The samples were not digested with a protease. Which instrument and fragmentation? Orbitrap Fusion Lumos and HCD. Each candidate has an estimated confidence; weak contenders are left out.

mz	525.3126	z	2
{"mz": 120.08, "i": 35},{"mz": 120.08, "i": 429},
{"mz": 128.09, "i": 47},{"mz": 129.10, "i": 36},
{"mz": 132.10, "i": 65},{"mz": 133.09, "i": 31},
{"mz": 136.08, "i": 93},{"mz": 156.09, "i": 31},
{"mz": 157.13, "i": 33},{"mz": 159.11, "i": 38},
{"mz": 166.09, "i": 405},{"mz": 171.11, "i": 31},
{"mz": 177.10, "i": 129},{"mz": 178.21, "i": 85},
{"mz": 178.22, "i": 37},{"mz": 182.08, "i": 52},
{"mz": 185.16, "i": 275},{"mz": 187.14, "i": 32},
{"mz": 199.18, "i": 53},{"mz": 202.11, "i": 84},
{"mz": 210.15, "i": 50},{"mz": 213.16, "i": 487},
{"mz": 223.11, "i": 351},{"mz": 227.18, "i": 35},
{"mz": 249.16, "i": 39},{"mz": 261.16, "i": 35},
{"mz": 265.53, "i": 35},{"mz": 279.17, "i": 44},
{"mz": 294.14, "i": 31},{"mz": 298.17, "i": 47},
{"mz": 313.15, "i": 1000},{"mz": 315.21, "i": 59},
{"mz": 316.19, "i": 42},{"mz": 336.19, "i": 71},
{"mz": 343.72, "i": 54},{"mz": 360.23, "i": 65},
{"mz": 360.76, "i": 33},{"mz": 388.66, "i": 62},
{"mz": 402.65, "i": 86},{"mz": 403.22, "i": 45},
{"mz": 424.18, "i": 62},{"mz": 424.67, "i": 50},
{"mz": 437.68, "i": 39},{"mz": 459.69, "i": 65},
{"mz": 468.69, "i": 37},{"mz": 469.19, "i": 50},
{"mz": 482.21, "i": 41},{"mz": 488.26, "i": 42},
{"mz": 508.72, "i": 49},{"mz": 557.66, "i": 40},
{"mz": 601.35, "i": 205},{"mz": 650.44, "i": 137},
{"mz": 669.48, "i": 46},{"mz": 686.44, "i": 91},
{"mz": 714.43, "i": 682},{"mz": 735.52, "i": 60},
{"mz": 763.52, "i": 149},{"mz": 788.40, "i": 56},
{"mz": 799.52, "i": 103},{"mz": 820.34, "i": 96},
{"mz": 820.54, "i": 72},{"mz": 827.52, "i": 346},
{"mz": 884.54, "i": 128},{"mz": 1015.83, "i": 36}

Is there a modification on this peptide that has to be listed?
Yes, list oxidation on M1.

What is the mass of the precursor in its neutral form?
Mass (neutral) 1048.611 Da, computed as (m/z − 1.00728) × 2.

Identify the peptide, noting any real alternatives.
M[Oxidation]RALLLLGF (confidence 0.99)

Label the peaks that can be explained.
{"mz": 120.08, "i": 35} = n/a,{"mz": 120.08, "i": 429} = imm(F),
{"mz": 128.09, "i": 47} = n/a,{"mz": 129.10, "i": 36} = n/a,
{"mz": 132.10, "i": 65} = n/a,{"mz": 133.09, "i": 31} = n/a,
{"mz": 136.08, "i": 93} = n/a,{"mz": 156.09, "i": 31} = n/a,
{"mz": 157.13, "i": 33} = n/a,{"mz": 159.11, "i": 38} = n/a,
{"mz": 166.09, "i": 405} = y_1,{"mz": 171.11, "i": 31} = n/a,
{"mz": 177.10, "i": 129} = n/a,{"mz": 178.21, "i": 85} = n/a,
{"mz": 178.22, "i": 37} = n/a,{"mz": 182.08, "i": 52} = n/a,
{"mz": 185.16, "i": 275} = n/a,{"mz": 187.14, "i": 32} = n/a,
{"mz": 199.18, "i": 53} = n/a,{"mz": 202.11, "i": 84} = n/a,
{"mz": 210.15, "i": 50} = n/a,{"mz": 213.16, "i": 487} = n/a,
{"mz": 223.11, "i": 351} = y_2,{"mz": 227.18, "i": 35} = n/a,
{"mz": 249.16, "i": 39} = n/a,{"mz": 261.16, "i": 35} = n/a,
{"mz": 265.53, "i": 35} = n/a,{"mz": 279.17, "i": 44} = n/a,
{"mz": 294.14, "i": 31} = n/a,{"mz": 298.17, "i": 47} = n/a,
{"mz": 313.15, "i": 1000} = n/a,{"mz": 315.21, "i": 59} = n/a,
{"mz": 316.19, "i": 42} = n/a,{"mz": 336.19, "i": 71} = y_3,
{"mz": 343.72, "i": 54} = n/a,{"mz": 360.23, "i": 65} = n/a,
{"mz": 360.76, "i": 33} = n/a,{"mz": 388.66, "i": 62} = n/a,
{"mz": 402.65, "i": 86} = n/a,{"mz": 403.22, "i": 45} = n/a,
{"mz": 424.18, "i": 62} = n/a,{"mz": 424.67, "i": 50} = n/a,
{"mz": 437.68, "i": 39} = n/a,{"mz": 459.69, "i": 65} = n/a,
{"mz": 468.69, "i": 37} = n/a,{"mz": 469.19, "i": 50} = n/a,
{"mz": 482.21, "i": 41} = n/a,{"mz": 488.26, "i": 42} = b_4,
{"mz": 508.72, "i": 49} = n/a,{"mz": 557.66, "i": 40} = n/a,
{"mz": 601.35, "i": 205} = b_5,{"mz": 650.44, "i": 137} = b_6-64,
{"mz": 669.48, "i": 46} = n/a,{"mz": 686.44, "i": 91} = a_6,
{"mz": 714.43, "i": 682} = b_6,{"mz": 735.52, "i": 60} = n/a,
{"mz": 763.52, "i": 149} = b_7-64,{"mz": 788.40, "i": 56} = n/a,
{"mz": 799.52, "i": 103} = a_7,{"mz": 820.34, "i": 96} = n/a,
{"mz": 820.54, "i": 72} = b_8-64,{"mz": 827.52, "i": 346} = b_7,
{"mz": 884.54, "i": 128} = b_8,{"mz": 1015.83, "i": 36} = n/a

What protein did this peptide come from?
Coagulation factor XII (F12, P00748), residues 1 to 9.

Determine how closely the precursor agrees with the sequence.
The error is +0.3 ppm, given a calculated m/z of 525.3124.

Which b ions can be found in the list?
b4, b5, b6, b7 and b8.

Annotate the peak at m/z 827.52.
The ion observed at m/z 827.52 is b_7. It represents the first 7 residues (MRALLLL), charge 1+.